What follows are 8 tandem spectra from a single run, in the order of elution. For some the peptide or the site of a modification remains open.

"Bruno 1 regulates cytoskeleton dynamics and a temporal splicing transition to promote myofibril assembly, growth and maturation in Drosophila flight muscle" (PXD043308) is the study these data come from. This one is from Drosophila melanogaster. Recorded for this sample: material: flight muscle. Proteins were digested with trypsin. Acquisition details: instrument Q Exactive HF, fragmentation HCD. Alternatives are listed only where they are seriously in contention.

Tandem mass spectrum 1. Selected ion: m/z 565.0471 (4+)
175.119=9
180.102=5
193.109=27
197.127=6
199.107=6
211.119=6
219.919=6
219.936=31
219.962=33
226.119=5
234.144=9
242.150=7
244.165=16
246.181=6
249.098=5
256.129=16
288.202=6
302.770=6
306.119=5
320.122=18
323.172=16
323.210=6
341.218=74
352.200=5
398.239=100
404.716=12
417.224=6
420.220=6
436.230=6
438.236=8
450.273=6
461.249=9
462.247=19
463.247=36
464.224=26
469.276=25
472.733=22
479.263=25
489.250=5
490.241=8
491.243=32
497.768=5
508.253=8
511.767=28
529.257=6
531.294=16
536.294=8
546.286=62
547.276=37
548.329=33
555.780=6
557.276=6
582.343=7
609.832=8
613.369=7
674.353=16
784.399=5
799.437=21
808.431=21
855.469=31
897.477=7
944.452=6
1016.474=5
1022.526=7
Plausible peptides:
1. ALGHVAHAHGAPVETPEVQHAK with an M+1 precursor, 0.65
Measured neutral mass: 2256.159 Da (M+1 peak)
Peak annotations: b3 at 242.150, y7^2 at 404.716, b11^2 at 511.767, b6-H2O at 531.294, y5 at 582.343, b13^2 at 609.832, b14^2 at 674.353, y7 at 808.431, b11 at 1022.526

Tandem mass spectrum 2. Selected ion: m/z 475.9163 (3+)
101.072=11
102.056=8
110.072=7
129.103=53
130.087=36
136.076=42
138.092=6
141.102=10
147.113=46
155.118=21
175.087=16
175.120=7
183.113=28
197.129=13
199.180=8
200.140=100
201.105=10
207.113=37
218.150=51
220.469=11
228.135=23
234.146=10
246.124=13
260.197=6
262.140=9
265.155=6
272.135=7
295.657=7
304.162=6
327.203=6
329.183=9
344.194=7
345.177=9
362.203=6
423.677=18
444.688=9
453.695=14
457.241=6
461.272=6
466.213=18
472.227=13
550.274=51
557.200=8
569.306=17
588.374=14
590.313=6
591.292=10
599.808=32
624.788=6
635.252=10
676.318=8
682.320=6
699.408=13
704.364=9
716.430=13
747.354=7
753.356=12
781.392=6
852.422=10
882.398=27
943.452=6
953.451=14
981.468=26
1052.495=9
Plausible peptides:
1. NLVGVTH[Carbamidomethyl]TEAEAK, 0.25
2. NLVGVTHTE[Carbamidomethyl]AEAK, 0.10
Positional isomers that this scan does not fully resolve.
Measured neutral mass: 1424.727 Da
Peak annotations for the first candidate: immonium E at 102.056, immonium H at 110.072, y1-H2O at 129.103, y1-NH3 at 130.087, y1 at 147.113, a2 at 200.140, y4-NH3^2 at 201.105, y2 at 218.150, b2 at 228.135, b3 at 327.203, y3-H2O at 329.183, y8^2 at 472.227, y10^2 at 550.274, y11-NH3^2 at 591.292, y11^2 at 599.808, y8 at 943.452

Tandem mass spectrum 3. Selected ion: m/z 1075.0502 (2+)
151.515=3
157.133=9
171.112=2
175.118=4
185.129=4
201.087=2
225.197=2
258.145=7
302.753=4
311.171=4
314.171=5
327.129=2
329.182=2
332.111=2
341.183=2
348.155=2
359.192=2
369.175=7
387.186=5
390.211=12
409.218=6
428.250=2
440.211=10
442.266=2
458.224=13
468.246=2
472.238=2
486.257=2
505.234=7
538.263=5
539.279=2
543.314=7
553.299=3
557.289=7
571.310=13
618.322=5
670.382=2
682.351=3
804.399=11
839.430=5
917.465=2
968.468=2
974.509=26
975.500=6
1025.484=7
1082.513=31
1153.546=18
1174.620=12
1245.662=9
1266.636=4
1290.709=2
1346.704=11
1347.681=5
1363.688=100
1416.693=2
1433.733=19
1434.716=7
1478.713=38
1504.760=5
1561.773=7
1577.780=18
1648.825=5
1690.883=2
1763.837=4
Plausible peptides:
1. AIESGLVDPLAGGETTVEAYR with an M+1 precursor, 0.99
Explained intensity: 61%
Bonds covered: 15 of 20
Measured neutral mass: 2148.086 Da (M+1 peak)
Peak annotations: a2 at 157.133, internal GL at 171.112, y1 at 175.118, b2 at 185.129, internal EA at 201.087, internal SGL at 258.145, b3 at 314.171, internal IESG at 387.186, y3 at 409.218, b5-H2O at 440.211, b5 at 458.224, y4 at 538.263, a6 at 543.314, b6-H2O at 553.299, b6 at 571.310, b7 at 670.382, y13^2 at 682.351, y7 at 839.430, y8 at 968.468, y9 at 1025.484, y10 at 1082.513, y11 at 1153.546, y12 at 1266.636, y13 at 1363.688, y14 at 1478.713, y15 at 1577.780, y16 at 1690.883

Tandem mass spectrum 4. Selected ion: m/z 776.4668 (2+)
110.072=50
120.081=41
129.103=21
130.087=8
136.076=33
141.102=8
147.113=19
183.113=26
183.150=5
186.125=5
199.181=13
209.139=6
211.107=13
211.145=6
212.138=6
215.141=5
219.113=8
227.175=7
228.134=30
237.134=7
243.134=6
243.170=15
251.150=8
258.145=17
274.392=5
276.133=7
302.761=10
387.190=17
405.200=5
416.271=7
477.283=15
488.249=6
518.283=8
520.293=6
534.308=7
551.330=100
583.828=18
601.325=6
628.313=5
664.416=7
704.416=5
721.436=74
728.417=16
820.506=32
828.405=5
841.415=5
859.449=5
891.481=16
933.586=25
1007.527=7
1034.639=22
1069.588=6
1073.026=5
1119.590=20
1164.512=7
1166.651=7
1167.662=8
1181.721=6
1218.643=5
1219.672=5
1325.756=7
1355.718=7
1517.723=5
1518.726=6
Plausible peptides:
1. LLGSFTLVGIPPAPR[Methyl], 0.85
Explained intensity: 40%
Bonds covered: 7 of 14
Organism: Drosophila melanogaster
Measured neutral mass: 1550.919 Da
Peak annotations: immonium F at 120.081, a2 at 199.181, b2 at 227.175, internal LGS at 258.145, y5-NH3 at 534.308, y5 at 551.330, y6 at 664.416, y7-NH3 at 704.416, y7 at 721.436, y8 at 820.506, y9 at 933.586, y10 at 1034.639, y13 at 1325.756

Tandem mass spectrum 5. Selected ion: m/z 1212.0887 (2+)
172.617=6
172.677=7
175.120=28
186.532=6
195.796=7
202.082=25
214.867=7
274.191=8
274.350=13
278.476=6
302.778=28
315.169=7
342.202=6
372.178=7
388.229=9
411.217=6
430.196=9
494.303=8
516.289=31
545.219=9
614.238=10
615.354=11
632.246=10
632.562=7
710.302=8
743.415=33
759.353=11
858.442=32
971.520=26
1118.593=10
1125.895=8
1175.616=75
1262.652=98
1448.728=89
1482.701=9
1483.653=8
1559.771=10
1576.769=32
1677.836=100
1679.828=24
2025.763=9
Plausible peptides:
1. SNLDDSITQWSGFLDQVQNVR with an M+1 precursor, 0.99
Explained intensity: 78%
Bonds covered: 19 of 20
Organism: Drosophila melanogaster
Measured neutral mass: 2422.163 Da (M+1 peak)
Peak annotations: y1 at 175.120, b2 at 202.082, y2 at 274.191, b3 at 315.169, y3 at 388.229, b4 at 430.196, y4 at 516.289, b5 at 545.219, b6-H2O at 614.238, y5 at 615.354, b6 at 632.246, y6 at 743.415, y7 at 858.442, y8 at 971.520, y9 at 1118.593, y10 at 1175.616, y11 at 1262.652, y12 at 1448.728, y13-NH3 at 1559.771, y13 at 1576.769, y14 at 1677.836

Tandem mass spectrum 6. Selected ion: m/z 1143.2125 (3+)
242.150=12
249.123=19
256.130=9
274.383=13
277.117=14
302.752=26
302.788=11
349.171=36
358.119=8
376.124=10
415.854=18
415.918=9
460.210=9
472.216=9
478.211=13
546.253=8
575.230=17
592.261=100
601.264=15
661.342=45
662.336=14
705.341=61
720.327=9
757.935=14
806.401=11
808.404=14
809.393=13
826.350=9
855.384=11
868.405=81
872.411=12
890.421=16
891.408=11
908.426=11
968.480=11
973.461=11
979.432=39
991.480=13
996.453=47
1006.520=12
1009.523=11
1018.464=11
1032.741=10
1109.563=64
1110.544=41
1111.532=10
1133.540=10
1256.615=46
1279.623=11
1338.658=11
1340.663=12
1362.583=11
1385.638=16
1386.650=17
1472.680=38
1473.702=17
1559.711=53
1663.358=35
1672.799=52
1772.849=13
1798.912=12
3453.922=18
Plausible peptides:
1. TFESTATGLTAAQC[Carbamidomethyl]SQVLSSEFLQYLNEDSK with an M+2 precursor, 0.98
Explained intensity: 60%
Bonds covered: 15 of 30
Organism: Drosophila melanogaster
Measured neutral mass: 3426.616 Da (M+2 peak)
Peak annotations: internal LQ at 242.150, b2 at 249.123, internal FE at 277.117, y3 at 349.171, y4-H2O at 460.210, y4 at 478.211, y5-NH3 at 575.230, y5 at 592.261, y6 at 705.341, b7-H2O at 720.327, y7 at 868.405, b9-H2O at 890.421, b9 at 908.426, y8-NH3 at 979.432, b10-H2O at 991.480, y8 at 996.453, y9 at 1109.563, b12-H2O at 1133.540, y10 at 1256.615, b13 at 1279.623, y11 at 1385.638, y25-NH3^2 at 1386.650, y12 at 1472.680, y13 at 1559.711, y14 at 1672.799

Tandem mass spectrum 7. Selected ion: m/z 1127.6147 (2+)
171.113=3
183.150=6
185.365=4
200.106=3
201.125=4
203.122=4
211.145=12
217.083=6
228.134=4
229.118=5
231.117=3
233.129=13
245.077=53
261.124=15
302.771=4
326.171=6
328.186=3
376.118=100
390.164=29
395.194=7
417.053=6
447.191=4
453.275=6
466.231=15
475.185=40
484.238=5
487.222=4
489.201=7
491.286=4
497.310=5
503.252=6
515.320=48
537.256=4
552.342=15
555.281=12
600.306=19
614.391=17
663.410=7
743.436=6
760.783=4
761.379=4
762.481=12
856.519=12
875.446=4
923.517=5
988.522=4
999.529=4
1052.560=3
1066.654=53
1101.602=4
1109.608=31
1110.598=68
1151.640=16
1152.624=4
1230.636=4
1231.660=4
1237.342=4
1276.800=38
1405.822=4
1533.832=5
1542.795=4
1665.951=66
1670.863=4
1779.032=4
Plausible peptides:
1. DEMVLPYEPIPIIEVPTLGK with an M+1 precursor, 0.99
Explained intensity: 70%
Bonds covered: 11 of 19
Measured neutral mass: 2253.215 Da (M+1 peak)
Peak annotations: internal LG at 171.113, internal LP-CO at 183.150, internal EV-CO at 201.125, internal MV-CO at 203.122, internal LP at 211.145, a2 at 217.083, internal EV at 229.118, internal MV at 231.117, internal PY-CO at 233.129, b2 at 245.077, internal PY at 261.124, internal EVP at 326.171, b3 at 376.118, internal PYE at 390.164, a4 at 447.191, internal PIIE at 453.275, b4 at 475.185, internal PYEP at 487.222, y5-H2O at 497.310, internal LPYE at 503.252, y5 at 515.320, internal PIIEV at 552.342, internal PYEPI at 600.306, y6 at 614.391, internal PIPIIE at 663.410, y7 at 743.436, y8 at 856.519, y10 at 1066.654, y12 at 1276.800, y13 at 1405.822, y15 at 1665.951, y16 at 1779.032

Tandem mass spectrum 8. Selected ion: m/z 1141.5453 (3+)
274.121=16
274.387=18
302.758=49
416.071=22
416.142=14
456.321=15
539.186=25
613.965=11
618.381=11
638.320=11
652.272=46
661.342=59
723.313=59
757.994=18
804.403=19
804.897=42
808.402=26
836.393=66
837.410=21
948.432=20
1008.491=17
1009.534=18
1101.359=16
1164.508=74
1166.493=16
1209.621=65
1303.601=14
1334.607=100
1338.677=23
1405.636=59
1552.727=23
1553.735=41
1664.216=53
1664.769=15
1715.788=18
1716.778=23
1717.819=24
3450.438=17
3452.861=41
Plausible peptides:
1. DNDGHLALGKLTWADVYFAGITDYMNYMVK with an M+1 precursor, 0.90
Explained intensity: 52%
Bonds covered: 11 of 29
Organism: Drosophila melanogaster
Measured neutral mass: 3421.614 Da (M+1 peak)
Peak annotations: b5 at 539.186, b6 at 652.272, b7 at 723.313, b15^2 at 804.403, b15^2 M+1 at 804.897, a8 at 808.402, b8 at 836.393, y7 at 948.432, y9 at 1164.508, y11 at 1334.607, y12 at 1405.636, y13 at 1552.727, y13 M+1 at 1553.735, y14 at 1715.788, y14 M+1 at 1716.778